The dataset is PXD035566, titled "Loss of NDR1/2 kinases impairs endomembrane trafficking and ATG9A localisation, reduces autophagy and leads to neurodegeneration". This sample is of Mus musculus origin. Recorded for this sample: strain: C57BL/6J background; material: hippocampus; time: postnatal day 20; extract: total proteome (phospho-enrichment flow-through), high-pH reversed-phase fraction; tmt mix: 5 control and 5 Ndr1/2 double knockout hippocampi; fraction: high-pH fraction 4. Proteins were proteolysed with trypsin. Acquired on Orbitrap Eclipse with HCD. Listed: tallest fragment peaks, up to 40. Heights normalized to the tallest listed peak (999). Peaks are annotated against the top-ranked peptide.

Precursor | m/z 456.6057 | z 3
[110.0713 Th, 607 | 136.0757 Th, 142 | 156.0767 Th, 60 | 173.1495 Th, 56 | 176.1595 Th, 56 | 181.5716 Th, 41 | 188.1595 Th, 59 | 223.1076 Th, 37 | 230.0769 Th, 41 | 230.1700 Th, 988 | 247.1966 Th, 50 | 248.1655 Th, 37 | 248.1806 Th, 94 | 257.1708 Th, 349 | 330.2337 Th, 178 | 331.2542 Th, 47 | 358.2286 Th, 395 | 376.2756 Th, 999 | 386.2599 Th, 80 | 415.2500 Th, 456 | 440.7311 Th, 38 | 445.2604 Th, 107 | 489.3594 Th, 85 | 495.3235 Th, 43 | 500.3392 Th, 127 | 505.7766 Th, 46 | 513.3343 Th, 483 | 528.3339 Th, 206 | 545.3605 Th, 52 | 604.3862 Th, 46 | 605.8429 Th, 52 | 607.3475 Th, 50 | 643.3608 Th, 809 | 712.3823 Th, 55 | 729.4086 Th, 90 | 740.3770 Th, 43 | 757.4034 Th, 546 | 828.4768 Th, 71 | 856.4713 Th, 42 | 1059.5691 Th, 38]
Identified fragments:
- imm Y, 136.0757
- cleaved tag, 230.1700
- a1, 330.2337
- b1, 358.2286
- y1, 376.2756
- b2, 445.2604
- y2, 489.3594
- y3, 604.3862
Candidate peptides:
#1 [TMT6plex]-QSYRDLK[TMT6plex] [high, 98%]
PTMs: a TMT 6/10/11-plex tag on the N-terminus and a TMT 6/10/11-plex tag on K7
Formula: C55[13C]8H104N14[15N]2O17
Theoretical neutral mass: 1366.7974 Da
Mass error: -1.6 ppm
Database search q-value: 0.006
Protein: Bifunctional phosphoribosylaminoimidazole carboxylase/phosphoribosylaminoimidazole succinocarboxamide synthetase (Paics, Q9DCL9)
Species: Mus musculus
Stretches of unproven order: Y3-R4